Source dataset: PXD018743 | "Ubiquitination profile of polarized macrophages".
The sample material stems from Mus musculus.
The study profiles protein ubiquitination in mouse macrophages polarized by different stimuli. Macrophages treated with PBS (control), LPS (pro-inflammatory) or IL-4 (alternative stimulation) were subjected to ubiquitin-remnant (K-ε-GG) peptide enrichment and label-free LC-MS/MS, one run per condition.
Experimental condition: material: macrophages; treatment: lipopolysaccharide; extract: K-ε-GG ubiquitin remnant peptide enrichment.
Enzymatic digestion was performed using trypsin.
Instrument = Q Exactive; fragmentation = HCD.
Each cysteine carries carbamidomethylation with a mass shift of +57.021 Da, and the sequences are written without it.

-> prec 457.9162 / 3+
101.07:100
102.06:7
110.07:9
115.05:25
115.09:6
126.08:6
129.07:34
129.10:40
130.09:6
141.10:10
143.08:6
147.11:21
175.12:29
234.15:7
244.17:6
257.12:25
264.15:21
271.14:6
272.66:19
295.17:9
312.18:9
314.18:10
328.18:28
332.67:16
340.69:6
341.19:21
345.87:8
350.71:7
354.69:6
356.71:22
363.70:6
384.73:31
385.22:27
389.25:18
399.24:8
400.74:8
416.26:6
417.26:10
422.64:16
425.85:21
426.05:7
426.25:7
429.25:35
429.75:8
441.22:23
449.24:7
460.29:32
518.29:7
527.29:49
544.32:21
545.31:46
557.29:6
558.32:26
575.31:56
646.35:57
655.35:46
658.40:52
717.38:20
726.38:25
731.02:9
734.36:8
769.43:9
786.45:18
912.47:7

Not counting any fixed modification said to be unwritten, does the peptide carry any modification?
Yes, this peptide carries a diglycine remnant of ubiquitin on K10.

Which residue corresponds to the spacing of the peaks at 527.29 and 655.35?
The spacing comes out at 128.06. That corresponds to glutamine (Q), residue mass 128.06.

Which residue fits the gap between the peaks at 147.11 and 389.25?
Spacing 242.14 -> lysine (K) with a diglycine remnant of ubiquitin, residue mass 242.14.

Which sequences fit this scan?
* LREQQAADAK(gg)K: high, 99%

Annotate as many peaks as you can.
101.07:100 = immonium Q
102.06:7 = immonium E
110.07:9 = n/a
115.05:25 = n/a
115.09:6 = n/a
126.08:6 = n/a
129.07:34 = n/a
129.10:40 = y1-H2O
130.09:6 = y1-NH3
141.10:10 = n/a
143.08:6 = n/a
147.11:21 = y1
175.12:29 = n/a
234.15:7 = n/a
244.17:6 = n/a
257.12:25 = n/a
264.15:21 = b4^2
271.14:6 = internal-QAA
272.66:19 = n/a
295.17:9 = n/a
312.18:9 = n/a
314.18:10 = n/a
328.18:28 = b5^2
332.67:16 = n/a
340.69:6 = n/a
341.19:21 = n/a
345.87:8 = n/a
350.71:7 = n/a
354.69:6 = b6-H2O^2
356.71:22 = n/a
363.70:6 = b6^2
384.73:31 = n/a
385.22:27 = n/a
389.25:18 = y2
399.24:8 = b3
400.74:8 = n/a
416.26:6 = n/a
417.26:10 = n/a
422.64:16 = n/a
425.85:21 = n/a
426.05:7 = n/a
426.25:7 = n/a
429.25:35 = n/a
429.75:8 = n/a
441.22:23 = n/a
449.24:7 = n/a
460.29:32 = y3
518.29:7 = n/a
527.29:49 = b4
544.32:21 = n/a
545.31:46 = n/a
557.29:6 = n/a
558.32:26 = n/a
575.31:56 = y4
646.35:57 = y5
655.35:46 = b5
658.40:52 = n/a
717.38:20 = y6
726.38:25 = b6
731.02:9 = n/a
734.36:8 = n/a
769.43:9 = n/a
786.45:18 = n/a
912.47:7 = b8

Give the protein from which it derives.
ADP-ribosylation factor GTPase-activating protein 2 (Arfgap2, Q99K28), residues 253 to 263.

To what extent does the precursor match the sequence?
Theory gives m/z 457.9162; the error is then +0.1 ppm.

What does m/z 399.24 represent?
The ion b3 accounts for m/z 399.24: the first 3 residues (LRE), charge 1+.